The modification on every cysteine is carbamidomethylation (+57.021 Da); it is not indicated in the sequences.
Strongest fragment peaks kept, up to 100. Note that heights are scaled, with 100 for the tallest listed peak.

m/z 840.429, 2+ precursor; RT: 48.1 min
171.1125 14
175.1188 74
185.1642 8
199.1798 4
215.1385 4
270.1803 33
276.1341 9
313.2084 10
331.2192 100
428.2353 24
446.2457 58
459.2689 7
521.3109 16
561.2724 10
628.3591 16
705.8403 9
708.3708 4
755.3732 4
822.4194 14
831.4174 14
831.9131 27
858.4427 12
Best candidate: GLVFQYNPVTN[Deamidated]DRR (prob. 0.99)
Molecular formula: C74H114N22O23; Calculated monoisotopic mass: 1678.8427 Da; Explained intensity: 88%; Bonds covered: 8 of 13; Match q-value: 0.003; Observed mass: 1678.843 Da
Peak annotations:
m/z 171.1125: b2
m/z 175.1188: y1
m/z 270.1803: b3
m/z 276.1341: FQ internal
m/z 313.2084: y2-H2O
m/z 331.2192: y2
m/z 428.2353: y3-H2O
m/z 446.2457: y3
m/z 561.2724: y4
m/z 705.8403: y11++
m/z 708.3708: b6
m/z 755.3732: y12++
m/z 822.4194: b7
m/z 831.4174: precursor-H2O++
m/z 831.9131: precursor-NH3++
m/z 858.4427: y7

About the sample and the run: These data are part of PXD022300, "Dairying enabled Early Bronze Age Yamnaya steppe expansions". Sample details: organism: Homo sapiens; material: dental calculus (ancient). The enzyme used for digestion was trypsin. Instrument of acquisition: Q Exactive HF.